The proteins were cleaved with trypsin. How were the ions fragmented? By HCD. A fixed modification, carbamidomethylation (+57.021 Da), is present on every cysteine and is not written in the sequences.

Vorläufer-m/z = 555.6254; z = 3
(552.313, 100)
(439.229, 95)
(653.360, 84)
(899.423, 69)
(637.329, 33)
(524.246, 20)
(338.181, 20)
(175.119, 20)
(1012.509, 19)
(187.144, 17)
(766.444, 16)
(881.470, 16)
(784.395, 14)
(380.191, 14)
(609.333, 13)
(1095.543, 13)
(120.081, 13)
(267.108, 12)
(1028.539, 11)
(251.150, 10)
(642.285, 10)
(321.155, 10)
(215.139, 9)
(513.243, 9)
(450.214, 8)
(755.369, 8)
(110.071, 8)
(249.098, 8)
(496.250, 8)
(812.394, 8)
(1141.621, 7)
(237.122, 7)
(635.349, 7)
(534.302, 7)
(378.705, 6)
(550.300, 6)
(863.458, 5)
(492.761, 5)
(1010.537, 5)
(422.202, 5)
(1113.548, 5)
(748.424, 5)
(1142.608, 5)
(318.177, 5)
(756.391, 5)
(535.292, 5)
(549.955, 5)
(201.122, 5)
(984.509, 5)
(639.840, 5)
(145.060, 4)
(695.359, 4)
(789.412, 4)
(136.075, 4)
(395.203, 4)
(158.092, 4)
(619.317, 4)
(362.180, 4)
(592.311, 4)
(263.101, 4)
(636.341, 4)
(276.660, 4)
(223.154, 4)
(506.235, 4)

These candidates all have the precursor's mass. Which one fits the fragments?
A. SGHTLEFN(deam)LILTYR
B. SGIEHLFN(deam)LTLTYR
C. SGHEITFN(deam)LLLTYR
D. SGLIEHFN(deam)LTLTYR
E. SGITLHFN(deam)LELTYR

Chosen: B (SGIEHLFN(deam)LTLTYR).

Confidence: very strong
Identified fragments: y1 at 175.119, y2 at 338.181, y3 at 439.229, y4 at 552.313, y4^2+ at 276.660, y5 at 653.360, y6 at 766.444, y7 at 881.470, y8 at 1028.539, y9 at 1141.621, y10^2+ at 639.840, y13^2+ at 789.412, b2 at 145.060, b5 at 524.246, b6 at 637.329, b7 at 784.395, b8 at 899.423, b8^2+ at 450.214, b9 at 1012.509, b10 at 1113.548, y1-NH3 at 158.092, y2-NH3 at 321.155, y3-NH3 at 422.202, y4-H2O at 534.302, y5-H2O at 635.349, y5-H2O^2+ at 318.177, y7-H2O at 863.458, y8-H2O at 1010.537, y11-H2O^2+ at 695.359, b5-H2O at 506.235, b6-H2O at 619.317, b10-H2O at 1095.543, a5 at 496.250, a6 at 609.333, a9 at 984.509, prec-NH3^3+ at 549.955, internal LT-CO at 187.144, internal LT at 215.139, internal HL-CO at 223.154, internal EH-H2O at 249.098, internal HL at 251.150, internal FN(deam) at 263.101, internal EH at 267.108, internal IEH-H2O at 362.180, internal IEH at 380.191, internal HLFN(deam) at 513.243, imm(H) at 110.071, imm(F) at 120.081, imm(Y) at 136.075